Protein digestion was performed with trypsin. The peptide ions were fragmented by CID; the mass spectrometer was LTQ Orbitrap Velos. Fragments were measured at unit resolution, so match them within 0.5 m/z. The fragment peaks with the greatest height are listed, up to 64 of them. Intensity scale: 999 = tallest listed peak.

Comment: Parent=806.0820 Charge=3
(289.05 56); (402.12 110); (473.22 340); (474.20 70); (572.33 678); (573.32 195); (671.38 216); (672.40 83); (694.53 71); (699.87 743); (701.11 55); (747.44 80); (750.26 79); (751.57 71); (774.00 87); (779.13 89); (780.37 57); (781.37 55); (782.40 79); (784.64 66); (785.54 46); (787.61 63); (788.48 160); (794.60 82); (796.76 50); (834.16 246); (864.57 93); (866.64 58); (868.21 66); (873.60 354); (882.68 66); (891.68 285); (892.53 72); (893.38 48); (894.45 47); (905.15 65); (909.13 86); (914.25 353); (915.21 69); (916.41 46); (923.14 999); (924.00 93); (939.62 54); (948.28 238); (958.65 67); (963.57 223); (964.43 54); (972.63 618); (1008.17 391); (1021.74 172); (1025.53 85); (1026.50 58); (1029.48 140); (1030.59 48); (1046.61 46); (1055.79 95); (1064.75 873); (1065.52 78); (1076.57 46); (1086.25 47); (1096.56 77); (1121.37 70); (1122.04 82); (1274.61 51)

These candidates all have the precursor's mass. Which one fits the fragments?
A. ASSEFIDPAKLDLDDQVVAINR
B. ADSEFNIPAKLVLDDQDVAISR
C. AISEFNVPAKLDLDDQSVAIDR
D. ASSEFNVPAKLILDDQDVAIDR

Chosen: A (ASSEFIDPAKLDLDDQVVAINR). Ion matches (b and y): 24 for A, 5 for B, 7 for C and 9 for D.

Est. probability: 0.99
Fragment annotation: 289.05 = y2, 402.12 = y3, 473.22 = y4, 474.20 = y4 M+1, 572.33 = y5, 573.32 = y5 M+1, 671.38 = y6, 672.40 = y6 M+1, 694.53 = b13^2, 750.26 = b7, 834.16 = y15^2, 864.57 = b16-H2O^2, 873.60 = b16^2, 891.68 = y16^2, 923.14 = b17^2, 948.28 = y17^2, 963.57 = b18-H2O^2, 972.63 = b18^2, 1008.17 = b19^2, 1021.74 = y18^2, 1029.48 = y9, 1030.59 = y9 M+1, 1046.61 = b10, 1064.75 = b20^2, 1086.25 = y19^2, 1122.04 = b21^2, 1274.61 = b12